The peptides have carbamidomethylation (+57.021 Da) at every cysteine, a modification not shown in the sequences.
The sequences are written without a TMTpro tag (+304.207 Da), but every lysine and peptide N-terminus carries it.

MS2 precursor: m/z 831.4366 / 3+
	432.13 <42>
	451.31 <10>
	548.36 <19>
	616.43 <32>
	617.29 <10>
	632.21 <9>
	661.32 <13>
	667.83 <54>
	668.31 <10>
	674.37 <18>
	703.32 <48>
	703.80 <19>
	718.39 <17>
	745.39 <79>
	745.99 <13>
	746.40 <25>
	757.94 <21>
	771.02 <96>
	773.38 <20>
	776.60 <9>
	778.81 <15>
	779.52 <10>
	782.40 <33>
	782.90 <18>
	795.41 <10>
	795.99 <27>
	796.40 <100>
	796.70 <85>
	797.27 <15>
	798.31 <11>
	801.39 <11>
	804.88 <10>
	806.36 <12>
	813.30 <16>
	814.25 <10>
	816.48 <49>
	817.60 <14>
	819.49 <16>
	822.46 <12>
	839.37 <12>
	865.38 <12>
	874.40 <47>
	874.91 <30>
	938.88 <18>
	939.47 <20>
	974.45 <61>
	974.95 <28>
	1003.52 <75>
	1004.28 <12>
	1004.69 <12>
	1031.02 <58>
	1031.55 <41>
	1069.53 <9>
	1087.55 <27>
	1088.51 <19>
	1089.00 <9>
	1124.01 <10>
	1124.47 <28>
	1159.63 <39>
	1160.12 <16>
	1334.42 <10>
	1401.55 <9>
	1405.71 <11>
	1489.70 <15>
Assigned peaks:
432.13	y4
616.43	y6
816.48	y8
1087.55	y11
1489.70	y15
674.37	b5
1003.52	b8
667.83	b11^2
1405.71	b12
703.32	b12^2
782.40	b14^2
839.37	b15^2
939.47	b17^2
974.45	b18^2
1031.02	b19^2
1089.00	b20^2
1124.47	b21^2
1159.63	b22^2
865.38	y17-H2O^2 or b16-H2O^2
874.91	y17^2 or b16^2
617.29	y6 13C
817.60	y8 13C
Best hit: AAAGVAEEPYAAGTLAEALDAAR (prob. 90%)
Precursor mass error: +0.0 ppm | Share of listed intensity explained: 42% | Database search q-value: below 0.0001 | Observed mass: 2491.288 Da

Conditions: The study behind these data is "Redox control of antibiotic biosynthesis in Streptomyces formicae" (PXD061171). Sample: Streptomyces formicae. Conditions of this sample: material: whole-cell biomass; medium: SFM agar; time: 5 days growth. The sample was digested using trypsin. MS/MS on Orbitrap Eclipse, fragmentation by CID. The fragment scans are low resolution (about ±0.5 m/z).